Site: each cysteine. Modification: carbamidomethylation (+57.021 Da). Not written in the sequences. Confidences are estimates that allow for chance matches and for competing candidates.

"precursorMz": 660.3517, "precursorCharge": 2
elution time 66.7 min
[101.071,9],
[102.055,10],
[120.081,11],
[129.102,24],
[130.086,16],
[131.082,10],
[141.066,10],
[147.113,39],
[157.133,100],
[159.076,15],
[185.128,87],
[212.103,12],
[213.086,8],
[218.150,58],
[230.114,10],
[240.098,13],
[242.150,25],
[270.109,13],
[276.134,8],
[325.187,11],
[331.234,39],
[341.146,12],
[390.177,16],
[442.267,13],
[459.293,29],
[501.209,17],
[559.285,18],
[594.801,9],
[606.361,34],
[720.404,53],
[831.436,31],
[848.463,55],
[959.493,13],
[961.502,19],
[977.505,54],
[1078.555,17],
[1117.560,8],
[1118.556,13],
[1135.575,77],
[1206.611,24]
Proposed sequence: LAGTEQNFQLAK - firm
Formula: C58H94N16O19
Theoretical neutral mass: 1318.6881 Da
Precursor error: +0.6 ppm
Intensity explained: 92%
Bonds covered: 11 of 11
Source protein: Glutamate carboxypeptidase 2 (FOLH1, Q04609)
Position in protein: 83-94
Observed mass: 1318.689 Da
Residues whose order the peaks leave open: none
Fragment assignments: Q immonium (101.071) | E immonium (102.055) | F immonium (120.081) | y1-H2O (129.102) | y1-NH3 (130.086) | internal-GT-CO (131.082) | internal-GT-H2O (141.066) | y1 (147.113) | a2 (157.133) | internal-GT (159.076) | b2 (185.128) | internal-AGT-H2O (212.103) | y2 (218.150) | internal-AGT (230.114) | b3 (242.150) | internal-FQ (276.134) | b4-H2O (325.187) | y3 (331.234) | internal-QNF (390.177) | y4-NH3 (442.267) | y4 (459.293) | y10-H2O 2+ (559.285) | y11-H2O 2+ (594.801) | y5 (606.361) | y6 (720.404) | y7-NH3 (831.436) | y7 (848.463) | y8-H2O (959.493) | y8 (977.505) | y9 (1078.555) | y10-H2O (1117.560) | y10-NH3 (1118.556) | y10 (1135.575) | y11 (1206.611)

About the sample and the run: Taxonomy: Homo sapiens. Recorded for this sample: material: prostate tissue, FFPE radical prostatectomy; extract: whole cell protein extract, FASP digest; method: super-SILAC spike-in, SAX fractionation, Q Exactive. The fragmentation method was HCD.